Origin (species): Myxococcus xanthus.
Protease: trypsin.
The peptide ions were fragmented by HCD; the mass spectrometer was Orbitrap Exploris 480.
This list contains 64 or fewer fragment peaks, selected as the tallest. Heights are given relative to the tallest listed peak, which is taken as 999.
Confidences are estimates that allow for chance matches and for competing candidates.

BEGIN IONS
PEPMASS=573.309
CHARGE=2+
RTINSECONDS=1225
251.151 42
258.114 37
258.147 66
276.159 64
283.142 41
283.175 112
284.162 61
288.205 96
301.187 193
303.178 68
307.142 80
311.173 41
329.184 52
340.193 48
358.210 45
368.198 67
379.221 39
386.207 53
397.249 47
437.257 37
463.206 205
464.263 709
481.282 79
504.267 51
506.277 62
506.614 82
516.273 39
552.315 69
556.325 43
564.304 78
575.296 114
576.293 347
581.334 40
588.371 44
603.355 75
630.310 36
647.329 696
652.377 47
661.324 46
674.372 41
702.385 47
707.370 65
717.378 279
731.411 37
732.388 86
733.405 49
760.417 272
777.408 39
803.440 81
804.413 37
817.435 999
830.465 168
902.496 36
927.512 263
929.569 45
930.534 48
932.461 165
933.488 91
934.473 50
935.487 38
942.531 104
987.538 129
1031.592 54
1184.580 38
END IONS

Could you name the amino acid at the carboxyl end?
R, that is, arginine.

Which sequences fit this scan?
1. GTGLGLAIC[+57.0215]QR (99%)

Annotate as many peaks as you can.
301.19 a4; 303.18 y2; 311.17 b4-H2O; 329.18 b4; 358.21 a5; 368.20 b5-H2O; 386.21 b5; 463.21 y3; 481.28 b6-H2O; 552.32 b7-H2O; 564.30 precursor-H2O(2+); 576.29 y4; 630.31 y5-NH3; 647.33 y5; 760.42 y6; 817.44 y7; 930.53 y8; 987.54 y9

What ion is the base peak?
m/z 817.435 is due to y7, that is, the last 7 residues (GLAICQR), charge 1+.

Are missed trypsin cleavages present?
None were missed.